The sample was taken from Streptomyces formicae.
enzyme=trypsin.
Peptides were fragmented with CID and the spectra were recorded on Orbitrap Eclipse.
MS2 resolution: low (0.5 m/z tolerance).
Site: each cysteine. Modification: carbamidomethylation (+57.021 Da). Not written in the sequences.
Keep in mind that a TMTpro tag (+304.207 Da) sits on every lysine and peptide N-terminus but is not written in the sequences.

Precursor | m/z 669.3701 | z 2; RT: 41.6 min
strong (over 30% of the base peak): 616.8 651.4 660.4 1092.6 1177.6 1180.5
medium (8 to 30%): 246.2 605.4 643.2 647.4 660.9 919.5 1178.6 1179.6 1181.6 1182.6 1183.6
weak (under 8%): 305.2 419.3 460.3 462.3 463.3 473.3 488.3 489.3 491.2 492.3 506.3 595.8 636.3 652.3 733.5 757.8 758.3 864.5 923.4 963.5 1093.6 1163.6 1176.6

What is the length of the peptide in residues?
It has 10 residues.

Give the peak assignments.
246.2 is y2 +AR, 733.5 is y7, 919.5 is y9 +SV, 460.3 is y9++, 419.3 is b1 +N, 506.3 is b2 +S, 605.4 is b3 +V, 864.5 is b6 +TGT, 963.5 is b7 +V, 1092.6 is b8 +E, 1163.6 is b9 +A, 488.3 is b2-H2O, 489.3 is b2-NH3, 660.4 is prec-H2O++, 1093.6 is b8 isotope

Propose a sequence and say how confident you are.
NSVTGTVEAR (0.99)

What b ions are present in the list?
b1, b2, b3, b6, b7, b8 and b9.

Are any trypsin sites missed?
None.

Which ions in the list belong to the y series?
y2, y7 and y9.